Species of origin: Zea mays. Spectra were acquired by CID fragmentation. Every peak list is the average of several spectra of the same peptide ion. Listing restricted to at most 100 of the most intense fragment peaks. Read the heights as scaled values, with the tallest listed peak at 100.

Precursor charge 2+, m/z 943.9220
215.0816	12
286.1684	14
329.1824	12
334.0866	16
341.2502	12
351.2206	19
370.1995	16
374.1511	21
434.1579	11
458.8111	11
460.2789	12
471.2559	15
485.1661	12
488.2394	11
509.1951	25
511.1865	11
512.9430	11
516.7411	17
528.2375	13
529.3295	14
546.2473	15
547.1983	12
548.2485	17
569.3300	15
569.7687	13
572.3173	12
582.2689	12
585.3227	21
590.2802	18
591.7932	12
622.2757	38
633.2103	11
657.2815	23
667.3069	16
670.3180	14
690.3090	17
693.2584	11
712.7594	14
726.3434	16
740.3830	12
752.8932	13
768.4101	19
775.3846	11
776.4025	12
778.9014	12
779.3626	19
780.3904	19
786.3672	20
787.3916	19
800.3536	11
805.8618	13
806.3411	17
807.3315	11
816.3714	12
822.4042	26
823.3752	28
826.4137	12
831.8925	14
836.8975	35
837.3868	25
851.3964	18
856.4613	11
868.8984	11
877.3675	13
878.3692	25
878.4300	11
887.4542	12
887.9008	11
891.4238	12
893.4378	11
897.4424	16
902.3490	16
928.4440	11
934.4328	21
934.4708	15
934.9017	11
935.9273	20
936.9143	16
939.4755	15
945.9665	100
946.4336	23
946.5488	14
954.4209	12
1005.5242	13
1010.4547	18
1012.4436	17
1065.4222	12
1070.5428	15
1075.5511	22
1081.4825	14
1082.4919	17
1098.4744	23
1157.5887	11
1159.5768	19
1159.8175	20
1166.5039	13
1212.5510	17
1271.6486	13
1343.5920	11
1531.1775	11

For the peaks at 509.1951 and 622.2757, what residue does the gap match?
Gap: 113.0806 | Match: leucine or isoleucine (L/I) | Residue mass: 113.0841

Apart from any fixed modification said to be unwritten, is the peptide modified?
Affirmative: carbamidomethylation on C14.

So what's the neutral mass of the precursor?
1885.829 Da = 2 × (m/z − 1.00728).

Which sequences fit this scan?
MTAIEEMAGMTVLC[Carbamidomethyl]SDK
Assignment confidence: 99%
Alternatives: none

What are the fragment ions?
215.0816 is b2-H2O, 509.1951 is y4, 528.2375 is b5-H2O, 546.2473 is b5, 622.2757 is y5, 657.2815 is b6-H2O, 806.3411 is b7, 807.3315 is b7 13C, 822.4042 is y7, 877.3675 is b8, 878.4300 is y16 2+, 934.4328 is b9, 934.9017 is prec-H2O 2+, 1010.4547 is y9, 1065.4222 is b10, 1081.4825 is y10, 1082.4919 is y10 13C, 1166.5039 is b11, 1212.5510 is y11

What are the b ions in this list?
b5, b7, b8, b9, b10 and b11.